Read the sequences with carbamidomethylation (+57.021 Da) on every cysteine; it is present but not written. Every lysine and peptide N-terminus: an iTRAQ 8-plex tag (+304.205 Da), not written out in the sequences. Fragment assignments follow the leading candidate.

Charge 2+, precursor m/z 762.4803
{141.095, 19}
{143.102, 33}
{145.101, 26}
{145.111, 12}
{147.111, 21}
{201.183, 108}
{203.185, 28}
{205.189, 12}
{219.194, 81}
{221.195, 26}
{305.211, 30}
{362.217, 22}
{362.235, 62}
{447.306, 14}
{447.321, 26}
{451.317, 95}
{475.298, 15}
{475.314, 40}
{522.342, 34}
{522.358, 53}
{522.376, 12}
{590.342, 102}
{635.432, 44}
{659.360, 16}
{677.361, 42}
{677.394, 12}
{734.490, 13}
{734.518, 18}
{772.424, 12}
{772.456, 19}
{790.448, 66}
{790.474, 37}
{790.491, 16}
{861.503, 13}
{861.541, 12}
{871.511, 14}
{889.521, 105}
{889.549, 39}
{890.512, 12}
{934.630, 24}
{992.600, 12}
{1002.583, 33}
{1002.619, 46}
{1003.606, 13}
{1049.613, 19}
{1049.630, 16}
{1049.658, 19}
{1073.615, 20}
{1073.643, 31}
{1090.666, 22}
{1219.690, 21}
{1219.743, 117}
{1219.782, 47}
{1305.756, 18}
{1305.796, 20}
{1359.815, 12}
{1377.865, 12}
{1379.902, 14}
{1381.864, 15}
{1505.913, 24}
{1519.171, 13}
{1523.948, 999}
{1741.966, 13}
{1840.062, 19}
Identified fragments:
451.317 y1 +K
522.358 y2 +A
635.432 y3 +I
734.518 y4 +V
934.630 y6 +SL
1049.658 y7 +D
362.235 b1 +G
475.314 b2 +I
590.342 b3 +D
790.448 b5 +SL
889.521 b6 +V
1002.619 b7 +I
1073.643 b8 +A
659.360 b4-H2O
772.456 b5-H2O
871.511 b6-H2O
447.321 a2
1523.948 prec
305.211 cleaved tag
Matches:
- GIDSLVIAK 0.95
Chemical formula: C55[13C]14H122N16[15N]2O19
Monoisotopic mass: 1522.9544 Da
Matched intensity: 61%
Bonds covered: 7 of 8

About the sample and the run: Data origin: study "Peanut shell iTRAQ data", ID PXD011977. Species sampled: Arachis hypogaea. Conditions of this sample: run type: fraction series; material: shell; extract: high-pH reversed-phase peptide fraction; itraq channels: mixed treatment conditions. Cleavage enzyme: trypsin. The mass spectrometer used for acquisition was TripleTOF 5600.